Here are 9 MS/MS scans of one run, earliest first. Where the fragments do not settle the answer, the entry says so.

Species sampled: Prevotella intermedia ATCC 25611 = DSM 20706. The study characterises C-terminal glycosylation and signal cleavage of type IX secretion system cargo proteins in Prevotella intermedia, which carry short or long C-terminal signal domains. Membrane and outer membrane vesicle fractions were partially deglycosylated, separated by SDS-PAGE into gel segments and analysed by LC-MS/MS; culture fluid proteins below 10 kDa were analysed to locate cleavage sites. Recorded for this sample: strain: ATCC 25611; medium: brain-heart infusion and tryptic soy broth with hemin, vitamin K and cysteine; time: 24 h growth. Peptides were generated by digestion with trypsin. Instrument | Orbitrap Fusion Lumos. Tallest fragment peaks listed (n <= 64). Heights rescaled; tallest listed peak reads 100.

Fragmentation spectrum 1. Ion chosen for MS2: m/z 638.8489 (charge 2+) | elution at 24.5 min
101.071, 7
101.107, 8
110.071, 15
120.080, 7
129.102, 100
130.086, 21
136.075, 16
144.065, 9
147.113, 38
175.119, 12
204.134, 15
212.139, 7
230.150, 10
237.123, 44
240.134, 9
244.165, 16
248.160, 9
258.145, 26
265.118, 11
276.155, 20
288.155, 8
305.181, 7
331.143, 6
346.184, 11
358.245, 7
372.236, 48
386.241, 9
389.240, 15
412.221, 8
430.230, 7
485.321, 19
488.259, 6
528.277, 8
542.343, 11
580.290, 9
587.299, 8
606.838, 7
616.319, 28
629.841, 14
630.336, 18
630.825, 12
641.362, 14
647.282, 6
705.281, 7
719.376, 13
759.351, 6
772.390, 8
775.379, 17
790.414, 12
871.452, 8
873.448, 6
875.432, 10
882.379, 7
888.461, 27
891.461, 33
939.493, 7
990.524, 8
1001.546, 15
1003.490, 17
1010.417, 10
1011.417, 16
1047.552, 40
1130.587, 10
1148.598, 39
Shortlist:
  KTGVTAGC(cam)IIEK (99%)
Measured neutral mass: 1275.683 Da
Ion assignments:
- 147.113: y1+ +K
- 276.155: y2+ +E
- 389.240: y3+ +I
- 719.376: y6+ +GC(cam)I
- 790.414: y7+ +A
- 891.461: y8+ +T
- 990.524: y9+ +V
- 1047.552: y10+ +G
- 1148.598: y11+ +T
- 230.150: b2+ +KT
- 386.241: b4+ +GV
- 775.379: b8+
- 888.461: b9+ +I
- 1001.546: b10+ +I
- 1130.587: b11+ +E
- 129.102: y1-H2O+
- 130.086: y1-NH3+
- 258.145: y2-H2O+
- 873.448: y8-H2O+
- 212.139: b2-H2O+
- 101.107: a1+
- 358.245: a4+
- 629.841: precursor-H2O++
- 630.336: precursor-NH3++
- 331.143: GC(cam)I internal

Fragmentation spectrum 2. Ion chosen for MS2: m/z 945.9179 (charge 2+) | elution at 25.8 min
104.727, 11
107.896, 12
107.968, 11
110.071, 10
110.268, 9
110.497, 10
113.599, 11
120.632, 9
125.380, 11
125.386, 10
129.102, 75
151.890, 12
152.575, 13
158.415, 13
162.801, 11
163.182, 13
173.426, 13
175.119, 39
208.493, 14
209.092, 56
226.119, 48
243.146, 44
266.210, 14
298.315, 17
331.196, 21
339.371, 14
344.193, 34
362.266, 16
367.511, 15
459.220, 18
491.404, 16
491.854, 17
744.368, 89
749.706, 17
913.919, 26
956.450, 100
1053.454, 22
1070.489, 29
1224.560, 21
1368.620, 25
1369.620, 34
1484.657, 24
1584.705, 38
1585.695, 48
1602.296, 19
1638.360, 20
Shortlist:
  NKTDGSM(ox)ANPDTGYFTR (90%)
Measured neutral mass: 1889.821 Da
Ion assignments:
- 175.119: y1+ +R
- 744.368: y6+
- 956.450: y8+ +PD
- 1070.489: y9+ +N
- 243.146: b2+ +NK
- 344.193: b3+ +T
- 459.220: b4+ +D
- 1224.560: y11-CH4SO+
- 1368.620: y13-CH4SO+
- 226.119: b2-NH3+
- 913.919: precursor-CH4SO++
- 1369.620: y13-CH4SO+ 13C

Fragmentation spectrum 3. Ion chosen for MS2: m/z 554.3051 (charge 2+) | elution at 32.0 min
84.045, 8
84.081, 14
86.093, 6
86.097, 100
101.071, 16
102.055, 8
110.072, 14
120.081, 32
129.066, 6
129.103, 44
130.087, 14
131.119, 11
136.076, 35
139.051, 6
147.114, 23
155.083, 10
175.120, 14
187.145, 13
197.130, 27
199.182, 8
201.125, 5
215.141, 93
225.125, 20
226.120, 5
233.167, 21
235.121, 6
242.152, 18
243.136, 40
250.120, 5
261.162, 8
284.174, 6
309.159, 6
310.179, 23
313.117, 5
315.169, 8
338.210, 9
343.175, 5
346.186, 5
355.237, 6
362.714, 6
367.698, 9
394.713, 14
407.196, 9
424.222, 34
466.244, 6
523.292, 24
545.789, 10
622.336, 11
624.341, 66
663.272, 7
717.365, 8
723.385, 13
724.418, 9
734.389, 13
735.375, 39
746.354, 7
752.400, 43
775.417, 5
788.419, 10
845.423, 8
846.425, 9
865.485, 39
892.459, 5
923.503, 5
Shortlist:
  ELLQTVNYK (99%)
Measured neutral mass: 1106.596 Da
Ion assignments:
- 147.114: y1+ +K
- 310.179: y2+ +Y
- 424.222: y3+ +N
- 523.292: y4+ +V
- 624.341: y5+ +T
- 752.400: y6+ +Q
- 865.485: y7+ +L
- 243.136: b2+ +EL
- 129.103: y1-H2O+
- 130.087: y1-NH3+
- 407.196: y3-NH3+
- 734.389: y6-H2O+
- 735.375: y6-NH3+
- 367.698: y6-H2O++
- 225.125: b2-H2O+
- 338.210: b3-H2O+
- 102.055: a1+
- 215.141: a2+
- 201.125: TV internal
- 242.152: LQ internal
- 315.169: TVN internal
- 355.237: LLQ internal
- 84.045: imm. E-H2O
- 84.081: imm. K-NH3
- 86.097: imm. L/I
- 101.071: imm. Q
- 136.076: imm. Y

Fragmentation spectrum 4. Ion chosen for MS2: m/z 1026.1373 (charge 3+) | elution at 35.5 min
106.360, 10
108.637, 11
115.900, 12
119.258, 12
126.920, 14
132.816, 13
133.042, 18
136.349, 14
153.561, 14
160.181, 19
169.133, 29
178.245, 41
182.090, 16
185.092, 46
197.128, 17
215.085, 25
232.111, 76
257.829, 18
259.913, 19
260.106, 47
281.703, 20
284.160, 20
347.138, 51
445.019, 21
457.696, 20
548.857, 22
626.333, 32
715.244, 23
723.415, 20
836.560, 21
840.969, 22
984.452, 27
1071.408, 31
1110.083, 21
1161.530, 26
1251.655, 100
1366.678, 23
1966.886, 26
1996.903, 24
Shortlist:
  C(cam)VSPVPDPSATPEDEEDPQSTKTVSFEK (60%)
Measured neutral mass: 3075.390 Da
Ion assignments:
- 1251.655: y11+
- 626.333: y11++
- 1366.678: y12+ +D
- 1161.530: y21++
- 260.106: b2+ +C(cam)V
- 347.138: b3+ +S
- 133.042: a1+
- 232.111: a2+
- 284.160: VSP internal
- 715.244: PEDEED internal

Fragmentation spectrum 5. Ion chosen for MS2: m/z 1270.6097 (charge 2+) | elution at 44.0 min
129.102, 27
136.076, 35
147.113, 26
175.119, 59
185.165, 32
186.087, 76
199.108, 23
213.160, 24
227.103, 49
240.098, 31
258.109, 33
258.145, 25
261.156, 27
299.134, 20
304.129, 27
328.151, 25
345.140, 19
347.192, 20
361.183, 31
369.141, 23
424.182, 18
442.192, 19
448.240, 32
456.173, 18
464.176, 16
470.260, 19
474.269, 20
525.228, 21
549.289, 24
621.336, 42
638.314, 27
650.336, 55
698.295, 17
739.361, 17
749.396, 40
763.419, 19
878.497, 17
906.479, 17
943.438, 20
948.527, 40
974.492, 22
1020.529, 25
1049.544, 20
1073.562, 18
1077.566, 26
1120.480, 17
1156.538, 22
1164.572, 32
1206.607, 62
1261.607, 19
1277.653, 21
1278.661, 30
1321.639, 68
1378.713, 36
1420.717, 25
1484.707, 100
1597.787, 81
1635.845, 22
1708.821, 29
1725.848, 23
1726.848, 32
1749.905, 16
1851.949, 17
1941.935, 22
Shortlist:
  LVEQESEQLYDEEAKQFLADR (99%)
Measured neutral mass: 2539.205 Da
Ion assignments:
- 175.119: y1+ +R
- 361.183: y3+ +AD
- 474.269: y4+ +L
- 621.336: y5+ +F
- 749.396: y6+ +Q
- 948.527: y8+ +AK
- 1077.566: y9+ +E
- 1206.607: y10+ +E
- 1321.639: y11+ +D
- 1484.707: y12+ +Y
- 1597.787: y13+ +L
- 1725.848: y14+ +Q
- 1941.935: y16+ +SE
- 213.160: b2+ +LV
- 470.260: b4+ +EQ
- 943.438: b8+
- 1708.821: y14-NH3+
- 185.165: a2+
- 1261.607: precursor-H2O++
- 240.098: EQ-H2O internal
- 258.109: EQ internal
- 345.140: QES internal
- 136.076: imm. Y
- 1726.848: y14+ 13C

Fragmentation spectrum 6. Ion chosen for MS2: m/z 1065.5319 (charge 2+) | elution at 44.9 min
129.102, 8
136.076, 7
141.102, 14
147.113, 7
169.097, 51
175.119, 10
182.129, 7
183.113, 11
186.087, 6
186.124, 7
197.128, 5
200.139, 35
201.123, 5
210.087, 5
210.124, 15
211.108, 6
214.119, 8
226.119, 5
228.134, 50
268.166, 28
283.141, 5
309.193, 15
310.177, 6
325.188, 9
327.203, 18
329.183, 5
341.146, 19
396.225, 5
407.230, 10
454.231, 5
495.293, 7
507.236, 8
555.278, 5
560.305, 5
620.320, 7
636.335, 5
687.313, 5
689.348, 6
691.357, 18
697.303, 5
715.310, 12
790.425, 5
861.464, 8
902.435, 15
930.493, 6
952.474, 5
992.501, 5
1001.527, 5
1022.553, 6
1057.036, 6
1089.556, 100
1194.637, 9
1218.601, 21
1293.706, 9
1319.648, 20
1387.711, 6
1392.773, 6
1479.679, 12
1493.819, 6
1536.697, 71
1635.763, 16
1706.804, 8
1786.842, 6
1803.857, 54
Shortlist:
  QVVPAVGC(cam)TEPMAVALC(cam)TAR (99%)
Measured neutral mass: 2129.049 Da
Ion assignments:
- 175.119: y1+ +R
- 507.236: y4+ +C(cam)TA
- 620.320: y5+ +L
- 691.357: y6+ +A
- 790.425: y7+ +V
- 861.464: y8+ +A
- 992.501: y9+ +M
- 1089.556: y10+ +P
- 1218.601: y11+ +E
- 1319.648: y12+ +T
- 1479.679: y13+ +C(cam)
- 1536.697: y14+ +G
- 1635.763: y15+ +V
- 1706.804: y16+ +A
- 1803.857: y17+ +P
- 902.435: y17++
- 228.134: b2+ +QV
- 327.203: b3+ +V
- 495.293: b5+ +PA
- 1786.842: y17-NH3+
- 210.124: b2-H2O+
- 211.108: b2-NH3+
- 309.193: b3-H2O+
- 310.177: b3-NH3+
- 407.230: b4-NH3+
- 200.139: a2+
- 141.102: PA-CO internal
- 169.097: PA internal
- 197.128: VP internal
- 268.166: VPA internal
- 325.188: PAVG internal

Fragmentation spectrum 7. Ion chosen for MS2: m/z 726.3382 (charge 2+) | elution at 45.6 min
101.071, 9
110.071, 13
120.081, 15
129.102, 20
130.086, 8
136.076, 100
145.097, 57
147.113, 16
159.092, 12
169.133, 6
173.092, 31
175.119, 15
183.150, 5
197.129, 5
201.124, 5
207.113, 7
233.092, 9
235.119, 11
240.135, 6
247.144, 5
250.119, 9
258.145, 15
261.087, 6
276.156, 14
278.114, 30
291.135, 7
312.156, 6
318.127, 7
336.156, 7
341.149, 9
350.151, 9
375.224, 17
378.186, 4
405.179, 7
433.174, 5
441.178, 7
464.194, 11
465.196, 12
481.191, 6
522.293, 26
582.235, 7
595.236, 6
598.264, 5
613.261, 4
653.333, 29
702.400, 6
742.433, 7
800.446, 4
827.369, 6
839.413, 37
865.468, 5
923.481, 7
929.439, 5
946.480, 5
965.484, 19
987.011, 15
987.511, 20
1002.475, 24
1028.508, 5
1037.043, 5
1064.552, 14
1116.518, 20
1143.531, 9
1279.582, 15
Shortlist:
  TAYNYWMFVEK (99%)
Measured neutral mass: 1450.662 Da
Ion assignments:
- 147.113: y1+ +K
- 276.156: y2+ +E
- 375.224: y3+ +V
- 522.293: y4+ +F
- 653.333: y5+ +M
- 839.413: y6+ +W
- 1002.475: y7+ +Y
- 1116.518: y8+ +N
- 1279.582: y9+ +Y
- 173.092: b2+ +TA
- 336.156: b3+ +Y
- 613.261: b5+ +NY
- 129.102: y1-H2O+
- 130.086: y1-NH3+
- 258.145: y2-H2O+
- 433.174: b4-NH3+
- 145.097: a2+
- 247.144: FV internal
- 250.119: YN-CO internal
- 278.114: YN internal
- 318.127: WM internal
- 350.151: YW internal
- 378.186: MFV internal
- 441.178: YNY internal
- 464.194: NYW internal
- 465.196: WMF internal
- 481.191: YWM internal
- 595.236: NYWM internal
- 120.081: imm. F
- 136.076: imm. Y
- 159.092: imm. W

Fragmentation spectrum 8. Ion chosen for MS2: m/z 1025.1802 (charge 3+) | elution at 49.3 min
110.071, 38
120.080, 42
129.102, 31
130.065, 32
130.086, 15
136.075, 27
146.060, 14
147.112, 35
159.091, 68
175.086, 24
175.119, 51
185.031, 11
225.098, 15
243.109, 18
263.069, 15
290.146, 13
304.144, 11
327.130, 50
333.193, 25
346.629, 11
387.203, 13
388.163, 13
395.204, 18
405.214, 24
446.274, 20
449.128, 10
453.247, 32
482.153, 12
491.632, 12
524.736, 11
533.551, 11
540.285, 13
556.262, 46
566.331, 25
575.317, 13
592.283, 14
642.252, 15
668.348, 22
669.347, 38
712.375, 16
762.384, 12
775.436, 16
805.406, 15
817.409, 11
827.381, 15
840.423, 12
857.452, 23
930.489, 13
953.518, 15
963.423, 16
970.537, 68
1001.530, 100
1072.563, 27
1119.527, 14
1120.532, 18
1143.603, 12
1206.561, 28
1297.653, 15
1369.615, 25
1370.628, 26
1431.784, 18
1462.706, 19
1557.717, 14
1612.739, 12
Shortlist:
  KEFPINQIPDDWEGM(ox)DAAPKSLEIWK (90%)
Measured neutral mass: 3072.519 Da
Ion assignments:
- 147.112: y1+ +K
- 333.193: y2+ +W
- 446.274: y3+ +I
- 575.317: y4+ +E
- 775.436: y6+ +SL
- 405.214: b3+ +KEF
- 857.452: b7+
- 970.537: b8+ +I
- 1297.653: b11+ +PDD
- 129.102: y1-H2O+
- 130.086: y1-NH3+
- 387.203: b3-H2O+
- 712.375: b6-NH3+
- 840.423: b7-NH3+
- 953.518: b8-NH3+
- 453.247: PINQ internal
- 566.331: PINQI internal
- 120.080: imm. F
- 159.091: imm. W

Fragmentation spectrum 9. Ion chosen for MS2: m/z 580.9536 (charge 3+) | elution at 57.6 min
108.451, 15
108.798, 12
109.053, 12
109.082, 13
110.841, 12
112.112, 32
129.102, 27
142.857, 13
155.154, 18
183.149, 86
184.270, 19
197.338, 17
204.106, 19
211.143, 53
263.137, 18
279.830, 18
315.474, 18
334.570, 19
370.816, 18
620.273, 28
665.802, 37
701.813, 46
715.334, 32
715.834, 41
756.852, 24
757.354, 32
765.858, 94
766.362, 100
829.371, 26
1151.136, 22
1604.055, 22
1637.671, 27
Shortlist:
  LPTGC(cam)VATAMAQVMYK (60%)
Measured neutral mass: 1739.839 Da
Ion assignments:
- 715.334: y13++
- 765.858: y14++ +T
- 211.143: b2+ +LP
- 129.102: y1-H2O+
- 756.852: y14-H2O++
- 757.354: y14-NH3++
- 183.149: a2+
- 715.834: y13++ 13C
- 766.362: y14++ 13C